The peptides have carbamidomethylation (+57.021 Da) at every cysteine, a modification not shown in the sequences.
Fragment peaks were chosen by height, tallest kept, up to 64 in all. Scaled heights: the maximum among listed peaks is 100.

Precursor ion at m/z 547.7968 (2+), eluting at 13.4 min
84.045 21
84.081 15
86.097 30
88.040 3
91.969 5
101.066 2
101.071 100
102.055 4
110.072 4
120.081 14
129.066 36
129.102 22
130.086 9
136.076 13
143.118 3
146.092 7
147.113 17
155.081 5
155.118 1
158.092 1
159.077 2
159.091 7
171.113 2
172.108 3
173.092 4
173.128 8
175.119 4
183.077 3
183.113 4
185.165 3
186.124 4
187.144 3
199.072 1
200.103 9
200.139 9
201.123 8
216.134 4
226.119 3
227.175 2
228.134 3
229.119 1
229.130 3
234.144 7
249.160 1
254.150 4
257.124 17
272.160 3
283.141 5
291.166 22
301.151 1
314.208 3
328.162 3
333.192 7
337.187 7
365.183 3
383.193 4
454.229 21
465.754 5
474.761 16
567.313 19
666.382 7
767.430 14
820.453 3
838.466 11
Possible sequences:
- GAQATVLYGSK (confidence 0.99)
Elemental formula: C48H79N13O16 | Calculated mass: 1093.5768 Da | Precursor mass error: +2.1 ppm | Intensity explained: 80% | Bonds covered: 9 of 10 | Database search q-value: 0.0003
Interpreted peaks: 84.045 = imm Q-NH3; 84.081 = imm K-NH3; 86.097 = imm L/I; 101.071 = a2; 129.066 = b2; 129.102 = y1-H2O; 130.086 = y1-NH3; 136.076 = imm Y; 147.113 = y1; 155.081 = AT-H2O internal; 172.108 = AQ-CO internal; 173.092 = AT internal; 173.128 = TV-CO internal; 183.113 = TV-H2O internal; 200.103 = AQ internal; 201.123 = TV internal; 216.134 = y2-H2O; 229.130 = a3; 234.144 = y2; 254.150 = ATV-H2O internal; 257.124 = b3; 272.160 = ATV internal; 283.141 = QAT-H2O internal; 291.166 = y3; 301.151 = QAT internal; 314.208 = TVL internal; 328.162 = b4; 454.229 = y4; 474.761 = y9-H2O^2; 567.313 = y5; 666.382 = y6; 767.430 = y7; 820.453 = y8-H2O; 838.466 = y8

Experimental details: The protein sample was treated with trypsin for digestion. Instrument used: Q Exactive. Fragmentation used: HCD.